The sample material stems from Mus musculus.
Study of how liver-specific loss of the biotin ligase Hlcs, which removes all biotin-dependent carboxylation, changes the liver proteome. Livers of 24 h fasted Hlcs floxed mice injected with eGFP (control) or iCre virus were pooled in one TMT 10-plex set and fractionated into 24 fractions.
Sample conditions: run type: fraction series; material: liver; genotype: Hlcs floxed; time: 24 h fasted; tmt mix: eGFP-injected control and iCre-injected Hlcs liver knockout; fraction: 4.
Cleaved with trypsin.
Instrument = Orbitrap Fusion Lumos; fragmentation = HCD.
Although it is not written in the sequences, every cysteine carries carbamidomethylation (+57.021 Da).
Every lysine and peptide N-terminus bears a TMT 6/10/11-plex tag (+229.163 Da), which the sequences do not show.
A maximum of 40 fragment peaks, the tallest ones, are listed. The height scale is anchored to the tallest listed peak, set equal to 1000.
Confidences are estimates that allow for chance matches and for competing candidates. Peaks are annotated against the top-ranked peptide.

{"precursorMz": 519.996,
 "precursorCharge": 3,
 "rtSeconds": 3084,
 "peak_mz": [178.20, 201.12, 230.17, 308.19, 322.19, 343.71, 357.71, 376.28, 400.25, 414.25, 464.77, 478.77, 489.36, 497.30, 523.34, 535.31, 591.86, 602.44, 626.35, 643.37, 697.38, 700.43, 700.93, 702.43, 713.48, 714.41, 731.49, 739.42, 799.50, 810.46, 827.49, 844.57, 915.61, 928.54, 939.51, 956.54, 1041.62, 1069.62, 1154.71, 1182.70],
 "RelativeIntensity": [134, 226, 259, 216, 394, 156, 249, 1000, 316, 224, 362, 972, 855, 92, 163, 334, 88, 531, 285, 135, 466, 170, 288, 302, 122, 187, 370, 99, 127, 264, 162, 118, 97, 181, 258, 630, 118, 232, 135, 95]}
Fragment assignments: 230.17 is cleaved tag, 322.19 is b3²⁺, 357.71 is b4²⁺, 376.28 is y1, 414.25 is b5²⁺, 478.77 is b6²⁺, 489.36 is y2, 497.30 is b2-NH3, 535.31 is b7²⁺, 591.86 is b8²⁺, 602.44 is y3, 626.35 is b3-NH3, 643.37 is b3, 697.38 is b4-NH3, 713.48 is y4-H2O, 714.41 is b4, 731.49 is y4, 799.50 is a5, 810.46 is b5-NH3, 827.49 is b5, 844.57 is y5, 915.61 is y6, 928.54 is a6, 939.51 is b6-NH3, 956.54 is b6, 1041.62 is a7, 1069.62 is b7, 1154.71 is y8-H2O, 1182.70 is b8
First choice: RQEALELIK, confident, 99%
Theoretical neutral mass: 1556.9656 Da
Intensity explained: 79%
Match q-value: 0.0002
Measured neutral mass: 1556.966 Da